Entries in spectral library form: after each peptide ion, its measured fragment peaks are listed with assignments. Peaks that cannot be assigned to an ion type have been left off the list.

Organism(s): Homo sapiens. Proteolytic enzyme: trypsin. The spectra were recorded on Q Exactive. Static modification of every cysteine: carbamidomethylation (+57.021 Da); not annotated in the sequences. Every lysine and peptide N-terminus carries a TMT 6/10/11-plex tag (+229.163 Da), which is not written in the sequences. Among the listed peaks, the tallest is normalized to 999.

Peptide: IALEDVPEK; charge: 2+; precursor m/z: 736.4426
230.170,999 intact tag
315.260,234 a1
343.254,316 b1
376.275,304 y1
386.297,32 a2
414.291,326 b2
499.379,36 a3
505.320,29 y2
527.375,123 b3
602.371,656 y3
656.416,48 b4
701.440,270 y4
771.444,728 b5
870.514,155 b6
945.509,38 y6
1129.623,105 y8
Estimated confidence: high, 99%

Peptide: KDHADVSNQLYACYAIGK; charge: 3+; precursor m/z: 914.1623
230.170,471 intact tag
232.074,35 int AC
243.108,29 int NQ
324.129,40 int DHA
351.731,341 b2^2+
376.275,212 y1
395.138,140 int YAC
420.260,144 b3^2+
433.297,325 y2
455.778,94 b4^2+
466.177,26 int ACYA
504.290,28 b5-H2O^2+
546.380,153 y3
587.429,52 b1
597.339,93 b7-H2O^2+
617.417,164 y4
702.452,156 b2
718.383,26 b9-H2O^2+
718.882,57 b9-NH3^2+
775.421,48 b10-NH3^2+
780.480,79 y5
839.519,51 b3
910.549,32 b4
940.512,112 y6
1011.551,83 y7
1025.578,999 b5
1124.646,106 b6
1174.618,44 y8
1211.676,100 b7
1307.708,71 b8-H2O
1325.721,340 b8
1425.787,93 a9
1453.780,286 b9
1566.862,78 b10
Estimated confidence: high, 99%

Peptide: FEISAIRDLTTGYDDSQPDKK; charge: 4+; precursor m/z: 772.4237
230.170,999 intact tag
376.276,407 y1
377.239,131 b1
478.286,57 a2
506.281,229 b2
619.365,72 b3
706.398,156 b4
733.534,457 y2
759.422,65 b5-H2O
890.518,68 b6
945.615,569 y4
1144.623,141 b8-NH3
1160.703,249 y6
1161.644,84 b8
1257.713,53 b9-NH3
1275.732,106 y7
1533.843,102 b12
1610.849,51 y10
1811.945,213 b14
1926.969,309 b15
2014.010,52 b16
2142.068,54 b17
2354.146,56 b19
Estimated confidence: high, 99%

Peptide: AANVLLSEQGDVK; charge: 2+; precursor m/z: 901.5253
186.087,60 int AN
214.118,38 int NV
230.170,999 intact tag
273.212,210 a1
285.155,49 int ANV
301.114,53 int QGD
301.207,375 b1
344.248,105 a2
372.244,345 b2
376.276,498 y1
458.292,161 a3
475.344,593 y2
486.287,924 b3
557.361,472 a4
585.355,725 b4
590.371,55 y3
647.394,139 y4
670.445,79 a5
681.414,51 b5-NH3
698.440,509 b5
758.425,36 y5-NH3
775.450,67 y5
783.532,42 a6
811.524,244 b6
880.543,45 b7-H2O
886.481,38 y6-H2O
898.558,78 b7
904.500,49 y6
991.526,203 y7
1027.600,44 b8
1104.611,114 y8
1217.693,101 y9
1316.772,35 y10
1327.705,93 b11
Estimated confidence: high, 99%